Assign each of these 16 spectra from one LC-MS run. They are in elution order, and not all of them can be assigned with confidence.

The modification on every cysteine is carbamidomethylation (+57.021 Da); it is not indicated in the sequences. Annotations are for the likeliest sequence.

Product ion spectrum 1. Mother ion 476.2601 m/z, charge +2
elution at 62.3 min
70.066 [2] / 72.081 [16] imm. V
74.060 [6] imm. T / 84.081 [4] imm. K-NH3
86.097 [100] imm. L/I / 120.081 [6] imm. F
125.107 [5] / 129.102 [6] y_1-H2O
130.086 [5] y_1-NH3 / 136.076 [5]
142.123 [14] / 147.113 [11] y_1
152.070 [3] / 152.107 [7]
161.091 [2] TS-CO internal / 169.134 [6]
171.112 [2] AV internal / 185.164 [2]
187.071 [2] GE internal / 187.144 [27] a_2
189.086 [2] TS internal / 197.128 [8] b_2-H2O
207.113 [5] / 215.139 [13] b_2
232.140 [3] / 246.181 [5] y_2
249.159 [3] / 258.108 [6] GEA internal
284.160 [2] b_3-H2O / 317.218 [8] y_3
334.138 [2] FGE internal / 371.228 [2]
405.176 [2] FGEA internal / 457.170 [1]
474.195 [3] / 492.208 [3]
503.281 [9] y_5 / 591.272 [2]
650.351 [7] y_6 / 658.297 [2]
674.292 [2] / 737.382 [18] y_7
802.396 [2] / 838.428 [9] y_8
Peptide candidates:
- LTSFGEAVK 0.99

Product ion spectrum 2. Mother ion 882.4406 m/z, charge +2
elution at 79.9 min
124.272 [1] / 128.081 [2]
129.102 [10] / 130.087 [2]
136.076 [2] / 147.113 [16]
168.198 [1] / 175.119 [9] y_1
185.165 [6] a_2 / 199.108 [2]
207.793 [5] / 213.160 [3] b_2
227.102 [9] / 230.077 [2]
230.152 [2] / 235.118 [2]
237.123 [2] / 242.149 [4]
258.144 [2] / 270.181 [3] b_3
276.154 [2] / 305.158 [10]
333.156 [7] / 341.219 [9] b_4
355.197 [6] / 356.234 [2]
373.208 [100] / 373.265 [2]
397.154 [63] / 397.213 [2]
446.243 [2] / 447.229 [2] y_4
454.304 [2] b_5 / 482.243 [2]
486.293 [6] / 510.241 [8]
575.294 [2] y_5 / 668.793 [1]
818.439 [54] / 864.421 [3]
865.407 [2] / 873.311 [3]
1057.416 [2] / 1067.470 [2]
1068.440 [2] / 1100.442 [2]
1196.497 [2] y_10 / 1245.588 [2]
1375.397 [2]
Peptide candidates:
- VIGALLQ[+0.9840]TM[+15.9949]EDQGSQR with an M+1 precursor 0.35
- VIGALLQTM[+15.9949]EDQ[+0.9840]GSQR with an M+1 precursor 0.20
- VIGALLQTM[+15.9949]EDQGSQR with an M+2 precursor 0.10

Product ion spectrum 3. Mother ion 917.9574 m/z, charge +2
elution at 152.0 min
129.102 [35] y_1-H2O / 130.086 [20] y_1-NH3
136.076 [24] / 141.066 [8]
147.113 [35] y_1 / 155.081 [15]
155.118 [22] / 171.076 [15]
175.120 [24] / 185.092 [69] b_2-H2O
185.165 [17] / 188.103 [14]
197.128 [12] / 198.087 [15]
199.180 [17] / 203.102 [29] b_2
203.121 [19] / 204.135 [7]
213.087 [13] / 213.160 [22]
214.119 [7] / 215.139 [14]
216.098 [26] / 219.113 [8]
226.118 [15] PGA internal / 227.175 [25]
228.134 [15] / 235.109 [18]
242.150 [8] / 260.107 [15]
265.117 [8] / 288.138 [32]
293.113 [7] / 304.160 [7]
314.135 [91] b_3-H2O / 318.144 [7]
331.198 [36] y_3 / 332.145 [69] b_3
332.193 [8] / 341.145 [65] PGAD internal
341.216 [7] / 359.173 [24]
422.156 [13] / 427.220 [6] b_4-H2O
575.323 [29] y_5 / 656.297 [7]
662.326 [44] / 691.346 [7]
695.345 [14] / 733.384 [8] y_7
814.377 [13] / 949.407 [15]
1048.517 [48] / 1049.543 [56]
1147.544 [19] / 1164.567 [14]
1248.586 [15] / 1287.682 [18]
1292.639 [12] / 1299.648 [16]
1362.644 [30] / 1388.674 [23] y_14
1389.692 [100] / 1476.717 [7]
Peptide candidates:
- TTELPGADPFASAPFPSK with an M+2 precursor 0.85

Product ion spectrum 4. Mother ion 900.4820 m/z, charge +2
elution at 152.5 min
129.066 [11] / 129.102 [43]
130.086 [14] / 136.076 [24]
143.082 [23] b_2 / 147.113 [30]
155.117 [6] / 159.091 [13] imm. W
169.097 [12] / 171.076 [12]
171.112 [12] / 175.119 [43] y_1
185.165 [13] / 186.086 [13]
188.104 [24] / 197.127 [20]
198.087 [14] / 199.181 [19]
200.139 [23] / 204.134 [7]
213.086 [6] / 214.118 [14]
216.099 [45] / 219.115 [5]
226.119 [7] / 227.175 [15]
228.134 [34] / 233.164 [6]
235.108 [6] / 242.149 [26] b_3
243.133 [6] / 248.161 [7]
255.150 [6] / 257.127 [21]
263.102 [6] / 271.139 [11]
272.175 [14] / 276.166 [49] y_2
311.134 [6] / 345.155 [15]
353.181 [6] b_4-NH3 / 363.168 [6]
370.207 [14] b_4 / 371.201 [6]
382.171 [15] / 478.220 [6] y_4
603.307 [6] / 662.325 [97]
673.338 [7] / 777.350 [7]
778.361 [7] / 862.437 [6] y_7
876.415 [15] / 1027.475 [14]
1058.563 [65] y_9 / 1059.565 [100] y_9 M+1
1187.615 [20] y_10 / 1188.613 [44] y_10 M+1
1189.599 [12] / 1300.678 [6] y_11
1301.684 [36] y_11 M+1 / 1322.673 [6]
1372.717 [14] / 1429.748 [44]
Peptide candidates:
- AAVQGALQ[+0.9840]PVWVVSDTR with an M+2 precursor 0.90

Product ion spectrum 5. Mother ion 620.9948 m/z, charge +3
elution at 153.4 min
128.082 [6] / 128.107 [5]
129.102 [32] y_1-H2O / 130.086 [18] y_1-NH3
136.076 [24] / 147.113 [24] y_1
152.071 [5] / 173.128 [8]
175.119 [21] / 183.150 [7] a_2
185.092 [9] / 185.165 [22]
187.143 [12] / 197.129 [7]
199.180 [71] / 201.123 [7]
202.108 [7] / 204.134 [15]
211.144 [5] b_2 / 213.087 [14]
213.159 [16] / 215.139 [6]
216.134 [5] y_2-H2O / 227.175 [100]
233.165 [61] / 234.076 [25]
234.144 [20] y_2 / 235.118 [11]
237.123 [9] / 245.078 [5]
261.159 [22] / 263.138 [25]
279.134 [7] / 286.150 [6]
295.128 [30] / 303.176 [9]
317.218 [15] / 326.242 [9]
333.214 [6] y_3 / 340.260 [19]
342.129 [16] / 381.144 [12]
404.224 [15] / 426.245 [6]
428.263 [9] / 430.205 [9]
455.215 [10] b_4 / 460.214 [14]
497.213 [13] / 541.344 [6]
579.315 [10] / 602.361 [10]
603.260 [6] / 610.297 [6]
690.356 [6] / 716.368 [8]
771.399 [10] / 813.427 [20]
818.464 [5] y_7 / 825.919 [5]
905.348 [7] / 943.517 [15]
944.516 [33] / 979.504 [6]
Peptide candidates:
- IPDEIIDM[+15.9949]VKEEVVSK with an M+1 precursor 0.90

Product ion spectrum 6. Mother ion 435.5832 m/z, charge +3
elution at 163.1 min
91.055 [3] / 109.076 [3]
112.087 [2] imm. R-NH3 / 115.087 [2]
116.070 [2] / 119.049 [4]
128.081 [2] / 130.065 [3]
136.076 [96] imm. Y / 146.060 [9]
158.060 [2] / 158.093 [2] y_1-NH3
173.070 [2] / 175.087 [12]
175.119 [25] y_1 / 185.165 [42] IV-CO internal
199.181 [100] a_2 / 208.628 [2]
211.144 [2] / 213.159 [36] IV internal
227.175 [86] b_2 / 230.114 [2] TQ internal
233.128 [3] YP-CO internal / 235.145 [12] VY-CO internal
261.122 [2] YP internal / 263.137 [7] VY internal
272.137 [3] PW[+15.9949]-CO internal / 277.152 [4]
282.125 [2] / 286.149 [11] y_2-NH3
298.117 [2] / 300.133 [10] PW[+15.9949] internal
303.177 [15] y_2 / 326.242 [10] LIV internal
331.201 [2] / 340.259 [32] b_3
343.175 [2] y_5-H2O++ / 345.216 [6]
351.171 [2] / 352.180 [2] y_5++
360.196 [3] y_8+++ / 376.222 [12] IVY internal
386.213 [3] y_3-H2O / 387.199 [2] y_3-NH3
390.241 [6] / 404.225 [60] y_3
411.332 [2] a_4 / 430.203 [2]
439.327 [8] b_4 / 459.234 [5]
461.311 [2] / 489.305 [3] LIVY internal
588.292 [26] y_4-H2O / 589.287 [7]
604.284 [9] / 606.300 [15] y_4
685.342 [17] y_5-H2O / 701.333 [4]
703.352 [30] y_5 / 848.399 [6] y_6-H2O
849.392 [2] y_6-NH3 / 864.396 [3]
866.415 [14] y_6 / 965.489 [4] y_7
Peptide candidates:
- LLIVYPW[+15.9949]TQR 0.75

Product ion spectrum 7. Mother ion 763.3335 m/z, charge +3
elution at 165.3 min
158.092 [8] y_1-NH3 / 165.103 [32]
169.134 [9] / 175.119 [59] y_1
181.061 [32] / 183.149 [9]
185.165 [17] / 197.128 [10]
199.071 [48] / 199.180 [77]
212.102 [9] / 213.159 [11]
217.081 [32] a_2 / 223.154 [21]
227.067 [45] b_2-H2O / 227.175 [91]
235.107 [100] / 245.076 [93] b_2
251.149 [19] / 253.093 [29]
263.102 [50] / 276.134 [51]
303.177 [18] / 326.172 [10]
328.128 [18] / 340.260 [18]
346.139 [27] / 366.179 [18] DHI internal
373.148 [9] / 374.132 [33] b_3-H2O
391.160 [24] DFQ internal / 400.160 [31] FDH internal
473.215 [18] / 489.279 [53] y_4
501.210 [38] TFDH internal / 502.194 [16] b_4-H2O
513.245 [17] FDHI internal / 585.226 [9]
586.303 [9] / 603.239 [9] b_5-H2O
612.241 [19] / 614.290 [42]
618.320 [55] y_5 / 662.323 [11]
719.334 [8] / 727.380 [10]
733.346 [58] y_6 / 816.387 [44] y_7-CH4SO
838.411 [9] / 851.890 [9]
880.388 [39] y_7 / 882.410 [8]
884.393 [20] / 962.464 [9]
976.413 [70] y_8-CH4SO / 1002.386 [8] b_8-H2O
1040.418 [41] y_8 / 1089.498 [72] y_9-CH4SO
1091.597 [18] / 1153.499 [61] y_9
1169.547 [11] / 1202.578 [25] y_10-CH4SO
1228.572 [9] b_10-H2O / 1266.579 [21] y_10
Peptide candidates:
- EDFQTFDHILCM[+15.9949]DESNLR with an M+2 precursor 0.99

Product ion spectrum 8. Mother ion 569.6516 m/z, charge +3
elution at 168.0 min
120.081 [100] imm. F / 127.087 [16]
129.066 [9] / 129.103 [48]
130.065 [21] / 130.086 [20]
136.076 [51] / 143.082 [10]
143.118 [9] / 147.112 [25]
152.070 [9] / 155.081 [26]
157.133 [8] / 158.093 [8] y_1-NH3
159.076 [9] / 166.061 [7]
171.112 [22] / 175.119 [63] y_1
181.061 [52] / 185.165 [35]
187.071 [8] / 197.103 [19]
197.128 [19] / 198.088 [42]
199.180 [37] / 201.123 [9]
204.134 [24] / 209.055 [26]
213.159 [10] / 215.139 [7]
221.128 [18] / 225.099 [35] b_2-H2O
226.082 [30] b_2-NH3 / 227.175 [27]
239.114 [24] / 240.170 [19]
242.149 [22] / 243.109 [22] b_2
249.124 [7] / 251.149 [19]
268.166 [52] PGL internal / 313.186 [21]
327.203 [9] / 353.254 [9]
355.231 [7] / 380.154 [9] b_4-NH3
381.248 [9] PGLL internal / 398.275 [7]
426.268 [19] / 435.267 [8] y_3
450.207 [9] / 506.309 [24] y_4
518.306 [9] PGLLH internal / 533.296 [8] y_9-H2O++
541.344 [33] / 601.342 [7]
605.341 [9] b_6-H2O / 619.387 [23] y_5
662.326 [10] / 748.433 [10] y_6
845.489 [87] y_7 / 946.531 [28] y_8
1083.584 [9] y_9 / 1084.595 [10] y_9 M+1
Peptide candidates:
- QNPGLLHTPELAFLR with an M+1 precursor 0.99

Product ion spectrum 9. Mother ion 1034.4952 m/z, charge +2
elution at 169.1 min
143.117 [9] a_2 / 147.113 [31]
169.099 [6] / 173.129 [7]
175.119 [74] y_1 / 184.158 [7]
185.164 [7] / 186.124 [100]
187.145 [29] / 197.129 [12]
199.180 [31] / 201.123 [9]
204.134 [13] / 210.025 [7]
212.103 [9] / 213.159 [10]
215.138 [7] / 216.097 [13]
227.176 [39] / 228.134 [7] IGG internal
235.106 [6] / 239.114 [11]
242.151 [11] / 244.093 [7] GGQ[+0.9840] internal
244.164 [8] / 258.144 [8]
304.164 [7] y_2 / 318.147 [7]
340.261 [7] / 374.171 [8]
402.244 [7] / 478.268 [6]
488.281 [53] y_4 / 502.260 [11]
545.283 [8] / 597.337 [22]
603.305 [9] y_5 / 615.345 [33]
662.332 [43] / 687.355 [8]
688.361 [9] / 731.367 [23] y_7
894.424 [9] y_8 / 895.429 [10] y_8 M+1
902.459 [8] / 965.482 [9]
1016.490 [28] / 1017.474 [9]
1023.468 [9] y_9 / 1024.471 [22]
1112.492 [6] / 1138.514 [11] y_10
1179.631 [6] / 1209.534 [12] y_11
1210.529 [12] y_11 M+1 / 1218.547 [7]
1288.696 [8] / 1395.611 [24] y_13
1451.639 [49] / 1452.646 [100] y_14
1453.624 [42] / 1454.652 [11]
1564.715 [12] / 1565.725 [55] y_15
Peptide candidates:
- AVFGKIGGQ[+0.9840]ADEYGADALER 0.60
- AVFGKIGGQADEYGADALER with an M+1 precursor 0.30

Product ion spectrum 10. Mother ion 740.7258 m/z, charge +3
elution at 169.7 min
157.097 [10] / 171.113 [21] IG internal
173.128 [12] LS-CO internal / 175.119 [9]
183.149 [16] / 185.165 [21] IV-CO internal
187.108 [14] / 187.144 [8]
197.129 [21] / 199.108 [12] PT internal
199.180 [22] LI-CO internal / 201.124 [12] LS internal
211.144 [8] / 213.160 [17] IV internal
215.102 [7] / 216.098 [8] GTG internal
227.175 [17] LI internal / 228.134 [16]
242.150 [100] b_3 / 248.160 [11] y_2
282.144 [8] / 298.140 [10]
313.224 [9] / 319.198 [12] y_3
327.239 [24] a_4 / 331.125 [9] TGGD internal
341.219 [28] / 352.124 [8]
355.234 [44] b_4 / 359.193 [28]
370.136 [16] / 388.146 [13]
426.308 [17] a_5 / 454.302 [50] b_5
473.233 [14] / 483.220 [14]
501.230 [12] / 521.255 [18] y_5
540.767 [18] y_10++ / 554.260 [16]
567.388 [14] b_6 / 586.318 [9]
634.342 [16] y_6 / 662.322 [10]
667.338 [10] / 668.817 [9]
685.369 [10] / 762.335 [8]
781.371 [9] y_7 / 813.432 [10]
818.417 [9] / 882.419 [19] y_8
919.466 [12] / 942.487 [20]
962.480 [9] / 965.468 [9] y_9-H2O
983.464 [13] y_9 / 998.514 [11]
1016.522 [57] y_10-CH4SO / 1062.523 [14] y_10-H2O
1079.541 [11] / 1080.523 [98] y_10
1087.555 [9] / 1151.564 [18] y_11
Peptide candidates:
- GALIVIGTGGDLAPTTM[+15.9949]LSDATK with an M+2 precursor 0.99

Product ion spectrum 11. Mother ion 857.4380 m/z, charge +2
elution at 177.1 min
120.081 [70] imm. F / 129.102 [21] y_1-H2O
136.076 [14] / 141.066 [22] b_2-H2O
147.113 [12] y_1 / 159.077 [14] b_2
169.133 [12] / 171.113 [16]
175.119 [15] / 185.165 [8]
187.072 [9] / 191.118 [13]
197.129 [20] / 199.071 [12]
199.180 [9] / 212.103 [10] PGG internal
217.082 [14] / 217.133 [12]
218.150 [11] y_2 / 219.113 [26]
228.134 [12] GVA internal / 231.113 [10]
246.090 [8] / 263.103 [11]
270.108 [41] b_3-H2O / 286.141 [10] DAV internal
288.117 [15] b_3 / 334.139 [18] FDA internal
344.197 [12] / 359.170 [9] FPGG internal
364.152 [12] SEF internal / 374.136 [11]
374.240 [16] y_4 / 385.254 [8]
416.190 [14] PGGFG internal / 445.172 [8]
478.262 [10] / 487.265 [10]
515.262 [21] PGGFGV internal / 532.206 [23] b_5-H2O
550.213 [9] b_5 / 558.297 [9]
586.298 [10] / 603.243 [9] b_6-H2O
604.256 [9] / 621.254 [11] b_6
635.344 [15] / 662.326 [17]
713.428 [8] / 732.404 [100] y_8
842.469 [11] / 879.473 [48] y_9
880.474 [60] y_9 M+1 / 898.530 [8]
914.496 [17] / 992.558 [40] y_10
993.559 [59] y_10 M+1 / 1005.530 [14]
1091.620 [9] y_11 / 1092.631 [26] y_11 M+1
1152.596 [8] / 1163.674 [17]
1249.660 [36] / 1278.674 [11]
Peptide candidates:
- ASEFDAVIFPGGFGVAK with an M+2 precursor 0.99

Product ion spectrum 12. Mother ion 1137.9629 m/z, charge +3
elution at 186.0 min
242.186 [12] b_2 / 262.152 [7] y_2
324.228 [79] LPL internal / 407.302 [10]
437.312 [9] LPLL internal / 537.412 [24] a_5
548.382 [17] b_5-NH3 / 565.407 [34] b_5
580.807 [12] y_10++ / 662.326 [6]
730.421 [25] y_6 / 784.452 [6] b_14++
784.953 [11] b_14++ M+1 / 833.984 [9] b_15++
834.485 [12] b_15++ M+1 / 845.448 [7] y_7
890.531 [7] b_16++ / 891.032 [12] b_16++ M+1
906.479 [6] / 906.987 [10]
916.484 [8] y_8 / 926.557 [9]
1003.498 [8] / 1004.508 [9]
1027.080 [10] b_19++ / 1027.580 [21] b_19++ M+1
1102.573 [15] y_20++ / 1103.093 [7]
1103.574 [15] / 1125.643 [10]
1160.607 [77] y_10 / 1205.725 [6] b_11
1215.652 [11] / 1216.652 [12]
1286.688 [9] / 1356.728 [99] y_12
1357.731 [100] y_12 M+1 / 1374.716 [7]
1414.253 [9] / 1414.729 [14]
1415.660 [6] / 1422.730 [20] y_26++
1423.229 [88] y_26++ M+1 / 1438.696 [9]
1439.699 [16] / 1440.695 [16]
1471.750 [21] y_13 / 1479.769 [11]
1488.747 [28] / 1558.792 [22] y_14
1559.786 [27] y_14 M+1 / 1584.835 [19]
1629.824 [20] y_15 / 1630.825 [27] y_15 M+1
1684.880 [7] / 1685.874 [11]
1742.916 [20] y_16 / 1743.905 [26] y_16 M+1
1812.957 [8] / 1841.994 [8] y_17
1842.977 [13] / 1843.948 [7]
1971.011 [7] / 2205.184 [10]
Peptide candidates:
- KLPLLPSLTNQPHQVLASDPVPFADLQQVSR with an M+3 precursor 0.70
- KLPLLPSLTN[+0.9840]QPHQVLASDPVPFADLQQVSR with an M+2 precursor 0.10

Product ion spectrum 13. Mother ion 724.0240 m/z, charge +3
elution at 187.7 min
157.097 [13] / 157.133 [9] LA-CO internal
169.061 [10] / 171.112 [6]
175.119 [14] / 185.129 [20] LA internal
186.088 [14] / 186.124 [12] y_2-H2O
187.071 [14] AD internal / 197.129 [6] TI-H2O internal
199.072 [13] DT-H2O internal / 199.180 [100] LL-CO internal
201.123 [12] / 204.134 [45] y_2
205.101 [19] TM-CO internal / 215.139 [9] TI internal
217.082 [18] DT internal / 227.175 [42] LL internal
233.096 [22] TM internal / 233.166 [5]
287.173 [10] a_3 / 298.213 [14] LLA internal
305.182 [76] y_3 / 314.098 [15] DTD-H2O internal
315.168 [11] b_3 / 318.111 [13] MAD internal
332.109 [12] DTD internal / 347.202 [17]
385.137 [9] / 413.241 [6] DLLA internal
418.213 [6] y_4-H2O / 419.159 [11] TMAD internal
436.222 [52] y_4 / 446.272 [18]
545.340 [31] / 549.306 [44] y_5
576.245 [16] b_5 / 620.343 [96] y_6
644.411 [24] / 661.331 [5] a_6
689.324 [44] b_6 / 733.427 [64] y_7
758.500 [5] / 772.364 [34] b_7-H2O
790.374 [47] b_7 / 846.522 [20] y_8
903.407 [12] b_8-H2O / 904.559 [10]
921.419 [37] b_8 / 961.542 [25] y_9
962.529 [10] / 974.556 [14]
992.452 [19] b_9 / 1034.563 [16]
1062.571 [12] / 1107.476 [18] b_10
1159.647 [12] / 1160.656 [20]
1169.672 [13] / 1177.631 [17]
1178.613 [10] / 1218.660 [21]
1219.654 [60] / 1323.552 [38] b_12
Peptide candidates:
- KADCTITMADTDLLALMTGK with an M+1 precursor 0.99

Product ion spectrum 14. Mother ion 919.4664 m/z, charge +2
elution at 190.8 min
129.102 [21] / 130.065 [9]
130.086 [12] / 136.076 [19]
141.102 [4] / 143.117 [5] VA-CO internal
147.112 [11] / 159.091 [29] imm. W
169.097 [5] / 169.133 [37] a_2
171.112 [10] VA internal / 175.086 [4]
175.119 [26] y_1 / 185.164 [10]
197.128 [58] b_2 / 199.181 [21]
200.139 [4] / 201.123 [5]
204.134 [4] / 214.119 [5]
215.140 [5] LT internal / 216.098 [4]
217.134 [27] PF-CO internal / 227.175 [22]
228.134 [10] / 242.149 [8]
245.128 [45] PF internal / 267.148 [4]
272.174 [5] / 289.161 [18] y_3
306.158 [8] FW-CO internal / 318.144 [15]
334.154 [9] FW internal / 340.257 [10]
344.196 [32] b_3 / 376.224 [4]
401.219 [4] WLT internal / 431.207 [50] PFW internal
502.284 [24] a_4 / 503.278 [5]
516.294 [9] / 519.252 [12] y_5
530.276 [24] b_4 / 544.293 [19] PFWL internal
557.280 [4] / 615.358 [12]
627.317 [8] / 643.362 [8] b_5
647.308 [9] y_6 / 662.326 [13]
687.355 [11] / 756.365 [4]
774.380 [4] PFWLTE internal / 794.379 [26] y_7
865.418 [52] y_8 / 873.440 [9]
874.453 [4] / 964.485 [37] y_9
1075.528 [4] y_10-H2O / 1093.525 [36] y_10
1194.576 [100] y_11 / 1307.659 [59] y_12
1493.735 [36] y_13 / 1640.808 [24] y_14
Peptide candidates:
- VPFWLTEVAFQTEGGR with an M+1 precursor 0.99

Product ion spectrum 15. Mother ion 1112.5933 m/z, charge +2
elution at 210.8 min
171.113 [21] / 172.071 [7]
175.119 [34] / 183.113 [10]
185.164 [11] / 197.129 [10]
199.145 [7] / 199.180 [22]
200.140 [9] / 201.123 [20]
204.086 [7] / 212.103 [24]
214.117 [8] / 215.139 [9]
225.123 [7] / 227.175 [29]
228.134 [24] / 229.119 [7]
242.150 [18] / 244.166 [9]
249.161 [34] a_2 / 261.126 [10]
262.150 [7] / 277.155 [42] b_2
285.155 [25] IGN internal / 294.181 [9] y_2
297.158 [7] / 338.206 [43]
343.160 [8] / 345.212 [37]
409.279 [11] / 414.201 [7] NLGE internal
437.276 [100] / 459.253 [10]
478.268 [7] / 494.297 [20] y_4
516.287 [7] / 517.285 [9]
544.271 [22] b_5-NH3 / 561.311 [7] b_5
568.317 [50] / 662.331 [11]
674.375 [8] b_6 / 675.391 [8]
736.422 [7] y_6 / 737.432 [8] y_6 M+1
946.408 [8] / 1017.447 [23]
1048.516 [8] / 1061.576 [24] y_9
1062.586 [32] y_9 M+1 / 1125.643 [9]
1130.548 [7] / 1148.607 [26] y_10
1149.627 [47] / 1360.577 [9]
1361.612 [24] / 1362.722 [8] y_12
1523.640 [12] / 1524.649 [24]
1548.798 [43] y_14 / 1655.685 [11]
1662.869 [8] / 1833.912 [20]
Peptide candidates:
- LYIGNLGEN[+0.9840]VSPLDLESLFK with an M+2 precursor 0.90

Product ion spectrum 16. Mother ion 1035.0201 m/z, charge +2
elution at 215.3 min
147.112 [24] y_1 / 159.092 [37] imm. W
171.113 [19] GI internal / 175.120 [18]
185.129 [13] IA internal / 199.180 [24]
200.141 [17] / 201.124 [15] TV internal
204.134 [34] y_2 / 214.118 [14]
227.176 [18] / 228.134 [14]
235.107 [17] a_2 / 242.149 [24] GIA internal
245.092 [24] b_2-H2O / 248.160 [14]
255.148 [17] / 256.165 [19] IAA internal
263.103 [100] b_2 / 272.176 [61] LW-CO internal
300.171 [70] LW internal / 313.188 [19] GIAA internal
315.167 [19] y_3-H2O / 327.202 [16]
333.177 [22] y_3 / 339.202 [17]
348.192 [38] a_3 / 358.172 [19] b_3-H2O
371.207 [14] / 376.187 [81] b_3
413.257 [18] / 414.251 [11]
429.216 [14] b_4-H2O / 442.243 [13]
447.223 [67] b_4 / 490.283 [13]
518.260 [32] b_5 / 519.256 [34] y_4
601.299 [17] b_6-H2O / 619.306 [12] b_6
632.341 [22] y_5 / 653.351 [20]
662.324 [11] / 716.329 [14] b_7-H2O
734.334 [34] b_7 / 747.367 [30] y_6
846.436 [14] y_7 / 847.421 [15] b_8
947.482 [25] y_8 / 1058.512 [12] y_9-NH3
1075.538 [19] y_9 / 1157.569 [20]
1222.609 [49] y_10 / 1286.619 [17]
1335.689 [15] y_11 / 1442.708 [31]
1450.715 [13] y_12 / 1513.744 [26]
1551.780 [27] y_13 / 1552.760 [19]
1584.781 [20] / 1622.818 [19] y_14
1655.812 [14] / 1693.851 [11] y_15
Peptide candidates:
- [+42.0106]-YGIAATDIFQTVDLWEGK 0.85

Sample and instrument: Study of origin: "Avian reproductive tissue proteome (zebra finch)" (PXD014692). Sampled organism(s): Taeniopygia guttata. Digestion enzyme: trypsin. Setup: Q Exactive, HCD.